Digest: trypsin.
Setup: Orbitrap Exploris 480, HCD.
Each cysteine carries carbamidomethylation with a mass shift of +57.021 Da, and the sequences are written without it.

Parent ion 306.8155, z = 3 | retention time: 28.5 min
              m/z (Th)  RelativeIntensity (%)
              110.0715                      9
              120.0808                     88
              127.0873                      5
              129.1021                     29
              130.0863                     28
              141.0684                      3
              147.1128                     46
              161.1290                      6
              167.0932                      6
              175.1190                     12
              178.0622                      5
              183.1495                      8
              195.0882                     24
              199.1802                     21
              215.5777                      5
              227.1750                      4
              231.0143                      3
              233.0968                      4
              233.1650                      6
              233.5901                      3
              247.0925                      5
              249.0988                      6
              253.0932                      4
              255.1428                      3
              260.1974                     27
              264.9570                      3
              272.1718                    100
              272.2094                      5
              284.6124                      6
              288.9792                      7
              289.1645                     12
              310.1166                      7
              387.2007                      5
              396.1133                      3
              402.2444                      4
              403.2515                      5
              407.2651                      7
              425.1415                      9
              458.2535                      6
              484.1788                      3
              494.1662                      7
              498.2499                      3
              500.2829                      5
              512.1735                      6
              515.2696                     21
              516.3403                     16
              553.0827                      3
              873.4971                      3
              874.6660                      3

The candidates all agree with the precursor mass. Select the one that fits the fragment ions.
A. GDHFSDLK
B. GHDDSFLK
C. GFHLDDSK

Candidate B: GHDDSFLK. The b and y ions that match come to 3 for A, 7 for B and 1 for C.

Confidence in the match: secure, 99%
Fragment matches: y1+ at 147.1128, y2+ at 260.1974, y3+ at 407.2651, b2+ at 195.0882, b3+ at 310.1166, b4+ at 425.1415, b5+ at 512.1735, y1-H2O+ at 129.1021, y1-NH3+ at 130.0863, b5-H2O+ at 494.1662, a2+ at 167.0932, a5+ at 484.1788, int HD at 253.0932, immonium H at 110.0715, immonium F at 120.0808